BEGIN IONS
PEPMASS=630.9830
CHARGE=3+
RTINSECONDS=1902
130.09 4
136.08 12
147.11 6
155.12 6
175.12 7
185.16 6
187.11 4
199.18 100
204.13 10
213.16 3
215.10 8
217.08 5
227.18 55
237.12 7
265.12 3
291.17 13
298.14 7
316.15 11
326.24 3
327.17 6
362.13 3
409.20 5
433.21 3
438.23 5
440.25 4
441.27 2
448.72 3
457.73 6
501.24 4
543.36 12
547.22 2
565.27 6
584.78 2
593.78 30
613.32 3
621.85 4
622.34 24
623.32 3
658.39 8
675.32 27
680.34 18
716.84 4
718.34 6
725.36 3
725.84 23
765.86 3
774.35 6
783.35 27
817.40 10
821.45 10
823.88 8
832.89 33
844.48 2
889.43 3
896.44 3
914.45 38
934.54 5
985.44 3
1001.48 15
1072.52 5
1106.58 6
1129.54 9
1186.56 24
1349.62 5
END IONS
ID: IIVDTYGGASPHGGGAFSGK
Probability: 0.99
PTMs: none | Molecular formula: C84H127N23O27 | Theoretical neutral mass: 1889.9272 Da | Precursor error: -0.0 ppm | Explained intensity: 83% | Protein match: S-adenosylmethionine synthase (metK, Q0KF39) | Position in protein: 249-268 | Organism: Cupriavidus necator | Measured neutral mass: 1889.927 Da
Peak annotations: a2 at 199.18; b2 at 227.18; y10 at 914.45; y18++ at 832.89; y14++ at 593.78; y15++ at 675.32; y17++ at 783.35; y14 at 1186.56; y16++ at 725.84; y8 at 680.34; y11 at 1001.48; y3 at 291.17; imm. Y at 136.08; int. VDT at 316.15; y9 at 817.40; y2 at 204.13; y13 at 1129.54; int. VD at 215.10; y18-H2O++ at 823.88; int. TY-CO at 237.12; int. VDT-H2O at 298.14; y1 at 147.11; y13++ at 565.27; y17-H2O++ at 774.35; y10++ at 457.73; int. IV-CO at 185.16; y9++ at 409.20; y4 at 438.23; y15 at 1349.62; int. DT at 217.08; y12 at 1072.52; y11++ at 501.24; y2-NH3 at 187.11; y16-H2O++ at 716.84; y1-NH3 at 130.09; y10-H2O at 896.44; y19++ at 889.43; b3 at 326.24; int. IV at 213.16; int. TY at 265.12; y10-H2O++ at 448.72; b4 at 441.27; y14-H2O++ at 584.78

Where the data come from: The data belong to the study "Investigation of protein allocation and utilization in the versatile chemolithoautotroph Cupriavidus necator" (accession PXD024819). The sample was obtained from Cupriavidus necator H16. The sample: strain: H16 (DSM 428); genome: GCA_000009285.2; material: whole cells; setting: chemostat steady state; medium: minimal medium, ammonium limitation (fructose carbon source); dilution rate: 0.25 per hour. The digest was prepared with trypsin. Mass spectrometer: Q Exactive HF. Fragmentation method: HCD.